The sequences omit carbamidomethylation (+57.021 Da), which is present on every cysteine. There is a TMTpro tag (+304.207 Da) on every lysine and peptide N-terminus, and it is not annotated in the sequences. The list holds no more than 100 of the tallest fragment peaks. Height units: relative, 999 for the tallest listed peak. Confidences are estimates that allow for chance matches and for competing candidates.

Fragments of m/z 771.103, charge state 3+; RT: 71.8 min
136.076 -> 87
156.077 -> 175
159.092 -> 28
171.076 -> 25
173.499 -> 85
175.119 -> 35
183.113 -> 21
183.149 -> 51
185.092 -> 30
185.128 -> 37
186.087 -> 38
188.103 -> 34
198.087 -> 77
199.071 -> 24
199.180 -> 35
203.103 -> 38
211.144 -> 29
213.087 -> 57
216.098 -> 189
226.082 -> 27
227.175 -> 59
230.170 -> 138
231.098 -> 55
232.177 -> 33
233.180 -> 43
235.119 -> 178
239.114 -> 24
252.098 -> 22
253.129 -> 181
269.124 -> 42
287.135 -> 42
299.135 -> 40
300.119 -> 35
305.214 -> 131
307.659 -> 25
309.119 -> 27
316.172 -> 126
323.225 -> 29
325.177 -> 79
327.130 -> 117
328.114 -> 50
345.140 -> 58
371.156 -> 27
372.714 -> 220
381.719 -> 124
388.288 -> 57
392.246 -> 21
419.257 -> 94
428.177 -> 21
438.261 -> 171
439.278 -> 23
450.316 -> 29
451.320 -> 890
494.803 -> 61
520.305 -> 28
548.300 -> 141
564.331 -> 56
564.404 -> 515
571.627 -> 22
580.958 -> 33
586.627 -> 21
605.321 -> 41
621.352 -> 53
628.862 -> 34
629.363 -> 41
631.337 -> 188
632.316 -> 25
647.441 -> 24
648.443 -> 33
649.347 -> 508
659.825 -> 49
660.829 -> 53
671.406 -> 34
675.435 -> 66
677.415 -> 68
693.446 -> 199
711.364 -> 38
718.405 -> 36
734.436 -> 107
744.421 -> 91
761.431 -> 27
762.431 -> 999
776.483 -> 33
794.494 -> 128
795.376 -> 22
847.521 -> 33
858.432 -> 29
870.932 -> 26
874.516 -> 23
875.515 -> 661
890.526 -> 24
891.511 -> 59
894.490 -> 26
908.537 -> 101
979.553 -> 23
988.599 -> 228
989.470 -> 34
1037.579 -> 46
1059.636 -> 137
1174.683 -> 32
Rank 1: NETIILANTENTELK (99%)
Chemical formula: C88[13C]14H173N21[15N]4O34; Monoisotopic mass: 2310.2928 Da; Protein match: Twinfilin-1 (Twf1, Q5RJR2); Residues whose order the peaks leave open: N8-T9
Fragment annotation:
mz,ion
451.320,y1
564.404,y2
693.446,y3
794.494,y4
908.537,y5
1037.579,y6
419.257,b1
548.300,b2
649.347,b3
762.431,b4
875.515,b5
988.599,b6
1059.636,b7
675.435,y3-H2O
776.483,y4-H2O
890.526,y5-H2O
891.511,y5-NH3
631.337,b3-H2O
632.316,b3-NH3
744.421,b4-H2O
520.305,a2
621.352,a3
734.436,a4
847.521,a5
185.128,int(LA)
186.087,int(AN)
188.103,int(NT-CO)
198.087,int(NT-H2O)
199.180,int(II-CO)
203.103,int(ET-CO)
213.087,int(ET-H2O)
216.098,int(NT)
227.175,int(II)
231.098,int(ET)
269.124,int(ANT-H2O)
287.135,int(ANT)
327.130,int(NTE-H2O)
345.140,int(NTE)
305.214,whole tag

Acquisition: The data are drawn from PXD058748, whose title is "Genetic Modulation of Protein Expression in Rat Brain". Sample origin: Rattus norvegicus. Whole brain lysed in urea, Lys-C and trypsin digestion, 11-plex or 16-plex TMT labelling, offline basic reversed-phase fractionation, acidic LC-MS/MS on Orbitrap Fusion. Recorded for this sample: material: whole brain. The protease here was trypsin. Instrument used: Orbitrap Fusion. Fragmentation used: HCD.